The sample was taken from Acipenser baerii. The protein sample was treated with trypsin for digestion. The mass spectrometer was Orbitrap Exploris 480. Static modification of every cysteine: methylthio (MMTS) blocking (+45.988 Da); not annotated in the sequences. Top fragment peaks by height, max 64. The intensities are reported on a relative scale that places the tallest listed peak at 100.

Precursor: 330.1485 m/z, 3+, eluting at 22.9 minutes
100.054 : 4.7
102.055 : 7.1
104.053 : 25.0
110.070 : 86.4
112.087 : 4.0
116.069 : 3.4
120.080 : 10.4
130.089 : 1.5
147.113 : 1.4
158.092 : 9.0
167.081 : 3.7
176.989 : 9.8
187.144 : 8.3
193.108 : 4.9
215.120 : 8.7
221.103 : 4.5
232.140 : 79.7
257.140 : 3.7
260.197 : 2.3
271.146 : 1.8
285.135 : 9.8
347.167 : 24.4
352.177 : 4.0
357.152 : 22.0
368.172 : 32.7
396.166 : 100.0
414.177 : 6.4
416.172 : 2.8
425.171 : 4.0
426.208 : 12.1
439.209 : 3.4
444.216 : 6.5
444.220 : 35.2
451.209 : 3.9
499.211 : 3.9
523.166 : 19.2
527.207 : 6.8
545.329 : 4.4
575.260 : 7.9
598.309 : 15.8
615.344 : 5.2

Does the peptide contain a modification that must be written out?
None.

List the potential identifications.
1. EFHMPDGR, 95%

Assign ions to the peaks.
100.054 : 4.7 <?>
102.055 : 7.1 <a1+>
104.053 : 25.0 <M immonium>
110.070 : 86.4 <H immonium>
112.087 : 4.0 <R-NH3 immonium>
116.069 : 3.4 <?>
120.080 : 10.4 <F immonium>
130.089 : 1.5 <?>
147.113 : 1.4 <?>
158.092 : 9.0 <y1-NH3+>
167.081 : 3.7 <?>
176.989 : 9.8 <?>
187.144 : 8.3 <?>
193.108 : 4.9 <?>
215.120 : 8.7 <?>
221.103 : 4.5 <?>
232.140 : 79.7 <y2+>
257.140 : 3.7 <int(FH-CO)>
260.197 : 2.3 <?>
271.146 : 1.8 <?>
285.135 : 9.8 <int(FH)>
347.167 : 24.4 <y3+>
352.177 : 4.0 <?>
357.152 : 22.0 <?>
368.172 : 32.7 <?>
396.166 : 100.0 <b3-H2O+>
414.177 : 6.4 <b3+>
416.172 : 2.8 <int(FHM)>
425.171 : 4.0 <?>
426.208 : 12.1 <y4-H2O+>
439.209 : 3.4 <?>
444.216 : 6.5 <?>
444.220 : 35.2 <y4+>
451.209 : 3.9 <?>
499.211 : 3.9 <?>
523.166 : 19.2 <?>
527.207 : 6.8 <b4-H2O+>
545.329 : 4.4 <?>
575.260 : 7.9 <y5+>
598.309 : 15.8 <?>
615.344 : 5.2 <?>

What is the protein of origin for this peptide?
Vitellogenin (EOD39_13742, A0A662YPA3, Acipenser ruthenus), residues 1410 to 1417.